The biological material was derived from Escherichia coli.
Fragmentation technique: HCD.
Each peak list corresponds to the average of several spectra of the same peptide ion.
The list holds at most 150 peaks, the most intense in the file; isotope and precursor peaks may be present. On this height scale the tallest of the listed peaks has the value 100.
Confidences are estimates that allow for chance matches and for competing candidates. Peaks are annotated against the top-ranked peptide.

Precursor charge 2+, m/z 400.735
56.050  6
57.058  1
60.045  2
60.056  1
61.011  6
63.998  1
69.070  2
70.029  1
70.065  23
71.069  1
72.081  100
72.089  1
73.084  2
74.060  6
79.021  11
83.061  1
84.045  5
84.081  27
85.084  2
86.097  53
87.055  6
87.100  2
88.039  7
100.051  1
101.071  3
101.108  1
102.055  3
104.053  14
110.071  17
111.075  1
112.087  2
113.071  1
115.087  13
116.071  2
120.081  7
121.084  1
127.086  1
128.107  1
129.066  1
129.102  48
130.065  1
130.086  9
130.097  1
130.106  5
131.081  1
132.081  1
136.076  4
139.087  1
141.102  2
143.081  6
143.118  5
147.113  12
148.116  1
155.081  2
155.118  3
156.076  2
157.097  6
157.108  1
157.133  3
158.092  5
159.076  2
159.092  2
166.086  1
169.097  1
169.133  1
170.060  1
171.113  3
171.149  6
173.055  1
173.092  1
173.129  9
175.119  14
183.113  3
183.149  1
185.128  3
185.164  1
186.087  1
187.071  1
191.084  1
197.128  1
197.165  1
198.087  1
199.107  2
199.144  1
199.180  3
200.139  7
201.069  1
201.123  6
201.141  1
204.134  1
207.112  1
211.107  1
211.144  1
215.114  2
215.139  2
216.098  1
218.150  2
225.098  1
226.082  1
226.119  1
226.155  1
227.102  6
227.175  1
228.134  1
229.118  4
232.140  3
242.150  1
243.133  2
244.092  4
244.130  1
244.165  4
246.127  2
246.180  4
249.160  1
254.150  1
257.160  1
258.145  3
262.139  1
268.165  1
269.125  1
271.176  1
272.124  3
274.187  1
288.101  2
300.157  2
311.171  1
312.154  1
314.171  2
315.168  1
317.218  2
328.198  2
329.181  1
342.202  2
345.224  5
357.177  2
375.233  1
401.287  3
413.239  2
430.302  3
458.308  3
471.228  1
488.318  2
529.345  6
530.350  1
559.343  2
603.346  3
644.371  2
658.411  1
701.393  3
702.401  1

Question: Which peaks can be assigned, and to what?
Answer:
72.081: V immonium
86.097: L/I immonium
129.102: a_2
175.119: y_1
88.039: D immonium
529.345: y_5
157.097: b_2
143.118: int(LG-CO)
158.092: y_1-NH3
345.224: y_3
244.092: int(GDA)
232.140: y_2
701.393: y_7
272.124: b_3
199.180: int(LL-CO)
458.308: y_4
157.133: int(AL-CO)
171.113: int(LG)
185.128: int(AL)
87.100: L/I immonium M+1
73.084: V immonium M+1
215.114: y_2-NH3
112.087: R-NH3 immonium
644.371: y_6
413.239: int(DALL)
328.198: y_3-NH3
300.157: int(DAL)
159.076: int(DA-CO)
357.177: int(GDAL)
187.071: int(DA)
702.401: y_7 M+1
530.350: y_5 M+1
227.175: int(LL)
244.130: a_3
157.108: y_1-H2O
173.055: int(GD)
139.087: b_2-H2O

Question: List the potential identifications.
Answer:
1) VGDALLGR - firm

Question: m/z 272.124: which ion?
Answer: mz=272.124; ion=b_3; description=the first 3 residues (VGD), charge 1+

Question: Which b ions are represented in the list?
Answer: b2 and b3.

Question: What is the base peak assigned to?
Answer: The identity of the m/z 72.081 peak is V immonium: the immonium ion of valine.

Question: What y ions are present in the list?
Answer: y1, y2, y3, y4, y5, y6 and y7.